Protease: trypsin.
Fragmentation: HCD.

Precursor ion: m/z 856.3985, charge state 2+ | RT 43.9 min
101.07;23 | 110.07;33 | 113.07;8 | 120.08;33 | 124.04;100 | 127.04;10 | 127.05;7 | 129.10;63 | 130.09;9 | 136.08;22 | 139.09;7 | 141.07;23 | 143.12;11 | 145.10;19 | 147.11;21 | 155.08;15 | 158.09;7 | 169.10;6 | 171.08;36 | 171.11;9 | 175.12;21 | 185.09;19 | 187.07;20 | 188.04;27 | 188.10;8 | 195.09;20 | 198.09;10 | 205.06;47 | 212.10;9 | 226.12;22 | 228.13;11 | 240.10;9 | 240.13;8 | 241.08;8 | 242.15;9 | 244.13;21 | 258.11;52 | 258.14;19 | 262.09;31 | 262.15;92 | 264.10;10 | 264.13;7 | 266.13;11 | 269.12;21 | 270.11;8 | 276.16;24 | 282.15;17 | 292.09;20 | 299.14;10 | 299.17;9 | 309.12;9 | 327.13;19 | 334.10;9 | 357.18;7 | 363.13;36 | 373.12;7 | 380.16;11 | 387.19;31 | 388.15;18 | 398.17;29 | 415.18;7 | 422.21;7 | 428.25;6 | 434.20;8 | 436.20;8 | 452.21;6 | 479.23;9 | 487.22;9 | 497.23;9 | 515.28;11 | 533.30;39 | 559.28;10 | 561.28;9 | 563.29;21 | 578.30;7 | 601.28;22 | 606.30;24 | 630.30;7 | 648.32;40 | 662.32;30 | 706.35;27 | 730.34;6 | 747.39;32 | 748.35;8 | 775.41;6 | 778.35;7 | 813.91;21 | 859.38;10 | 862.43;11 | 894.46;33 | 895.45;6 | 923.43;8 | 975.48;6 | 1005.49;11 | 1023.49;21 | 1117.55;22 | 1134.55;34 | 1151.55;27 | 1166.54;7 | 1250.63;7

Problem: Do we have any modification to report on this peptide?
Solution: Modified: yes (oxidation on M2).

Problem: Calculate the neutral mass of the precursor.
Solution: From (m/z − 1.00728) × 2 we get 1710.782 Da.

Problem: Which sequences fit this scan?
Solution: GM[Oxidation]GEAVQEFVDKEEK
Certainty: high

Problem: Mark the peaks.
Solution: {"y1": 147.11, "y2": 276.16, "y4": 533.30, "y5": 648.32, "y6": 747.39, "y7": 894.46, "y8": 1023.49, "y9": 1151.55, "y10": 1250.63, "b2": 205.06, "b3": 262.09, "y1-H2O": 129.10, "y1-NH3": 130.09, "y2-H2O": 258.14, "y3-H2O": 387.19, "y4-H2O": 515.28, "y5-H2O": 630.30, "y8-H2O": 1005.49, "y9-NH3": 1134.55, "b2-CH4SO": 141.07, "b3-CH4SO": 198.09, "b4-CH4SO": 327.13, "b4-H2O": 373.12, "b5-CH4SO": 398.17, "b6-CH4SO": 497.23, "int. GEA-H2O": 240.10, "int. GEA": 258.11, "int. AVQ": 299.17, "int. M[Oxidation]GE": 334.10, "int. VQE": 357.18, "imm(Q)": 101.07, "imm(F)": 120.08}

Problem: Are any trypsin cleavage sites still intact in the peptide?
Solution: 1, located after K12.

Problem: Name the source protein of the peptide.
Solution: Double-strand break repair protein MRE11 (MRE11, P49959), residues 453 to 467.

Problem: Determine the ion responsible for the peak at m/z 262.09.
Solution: You are looking at b3 at m/z 262.09, which corresponds to the first 3 residues (GMG), charge 1+.